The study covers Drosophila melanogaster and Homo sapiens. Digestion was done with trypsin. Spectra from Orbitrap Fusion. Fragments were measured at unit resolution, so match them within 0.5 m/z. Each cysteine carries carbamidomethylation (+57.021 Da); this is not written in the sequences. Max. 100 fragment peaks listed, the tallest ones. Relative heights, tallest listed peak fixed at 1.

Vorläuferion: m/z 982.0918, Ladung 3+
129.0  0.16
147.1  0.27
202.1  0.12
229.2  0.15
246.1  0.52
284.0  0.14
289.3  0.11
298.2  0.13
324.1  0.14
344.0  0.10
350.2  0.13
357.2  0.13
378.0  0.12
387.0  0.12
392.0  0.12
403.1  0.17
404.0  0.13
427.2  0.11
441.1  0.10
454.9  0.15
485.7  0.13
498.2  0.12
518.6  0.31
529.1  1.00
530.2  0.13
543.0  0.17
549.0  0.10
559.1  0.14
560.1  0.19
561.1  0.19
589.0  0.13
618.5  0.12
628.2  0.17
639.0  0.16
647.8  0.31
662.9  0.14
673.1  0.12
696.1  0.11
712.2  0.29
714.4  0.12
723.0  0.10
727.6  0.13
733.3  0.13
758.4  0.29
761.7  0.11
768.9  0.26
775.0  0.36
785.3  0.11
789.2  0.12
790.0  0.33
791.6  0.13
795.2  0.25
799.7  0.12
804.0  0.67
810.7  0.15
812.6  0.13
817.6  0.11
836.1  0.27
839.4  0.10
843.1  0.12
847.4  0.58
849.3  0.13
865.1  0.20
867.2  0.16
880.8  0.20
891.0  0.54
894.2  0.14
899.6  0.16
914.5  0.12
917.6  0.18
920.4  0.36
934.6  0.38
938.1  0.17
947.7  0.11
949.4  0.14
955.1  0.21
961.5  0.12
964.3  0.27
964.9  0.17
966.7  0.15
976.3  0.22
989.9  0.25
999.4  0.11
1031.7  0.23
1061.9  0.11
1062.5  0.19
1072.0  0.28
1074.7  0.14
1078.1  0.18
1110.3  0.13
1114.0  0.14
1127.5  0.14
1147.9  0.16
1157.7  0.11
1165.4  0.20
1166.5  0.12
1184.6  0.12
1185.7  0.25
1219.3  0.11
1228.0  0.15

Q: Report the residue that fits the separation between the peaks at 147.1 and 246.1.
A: A difference of 99.0 is observed; it matches valine (V), residue mass 99.1.

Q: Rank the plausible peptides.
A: SSNNSSPQM[+15.9949]QSSSPSPASSNHANDPADVK 0.99

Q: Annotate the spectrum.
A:
y1	147.1
y2	246.1
b4	403.1
y5	529.1
y5 13C	530.2
y7	758.4
b15²⁺	761.7
b8-NH3	785.3
y23³⁺	790.0
y16²⁺	804.0
y17²⁺	847.4
y18²⁺	891.0
y19²⁺	934.6
b9 or y9-NH3	949.4
precursor-H2O³⁺	976.3
y10-H2O	1062.5
y21²⁺	1072.0
y23²⁺	1184.6
y24²⁺	1228.0

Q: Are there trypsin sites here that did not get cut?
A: Zero missed sites.

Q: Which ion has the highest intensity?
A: m/z 529.1, ion y5, the last 5 residues (PADVK), charge 1+.